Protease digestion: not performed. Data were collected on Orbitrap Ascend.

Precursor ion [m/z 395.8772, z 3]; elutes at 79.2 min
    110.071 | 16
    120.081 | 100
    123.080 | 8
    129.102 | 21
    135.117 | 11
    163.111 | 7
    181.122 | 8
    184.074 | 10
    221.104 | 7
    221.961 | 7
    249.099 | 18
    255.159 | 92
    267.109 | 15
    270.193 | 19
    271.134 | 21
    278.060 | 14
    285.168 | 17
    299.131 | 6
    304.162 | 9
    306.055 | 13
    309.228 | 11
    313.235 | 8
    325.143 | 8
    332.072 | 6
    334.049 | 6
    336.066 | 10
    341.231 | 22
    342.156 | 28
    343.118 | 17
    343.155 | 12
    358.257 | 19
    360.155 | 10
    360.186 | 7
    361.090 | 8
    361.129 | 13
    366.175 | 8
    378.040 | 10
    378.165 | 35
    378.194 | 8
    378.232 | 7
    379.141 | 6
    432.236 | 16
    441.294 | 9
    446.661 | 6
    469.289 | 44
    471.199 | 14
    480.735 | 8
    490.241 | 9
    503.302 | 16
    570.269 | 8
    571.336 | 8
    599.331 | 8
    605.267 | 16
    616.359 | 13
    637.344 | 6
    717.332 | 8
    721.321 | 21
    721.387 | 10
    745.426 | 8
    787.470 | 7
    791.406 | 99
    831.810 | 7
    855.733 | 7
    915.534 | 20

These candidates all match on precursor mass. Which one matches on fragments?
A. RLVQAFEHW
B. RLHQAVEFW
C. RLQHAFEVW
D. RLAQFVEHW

RLAQFVEHW, listed as D. The number of matched b and y ions is 3 for A, 1 for B, 2 for C and 8 for D.

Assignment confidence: very strong, 99%
Peak identities: 110.071 (immonium H), 120.081 (immonium F), 270.193 (b2), 313.235 (a3), 341.231 (b3), 342.156 (y2), 366.175 (internal-VEH), 441.294 (a4), 469.289 (b4), 471.199 (y3), 570.269 (y4), 599.331 (b5-NH3), 616.359 (b5), 717.332 (y5)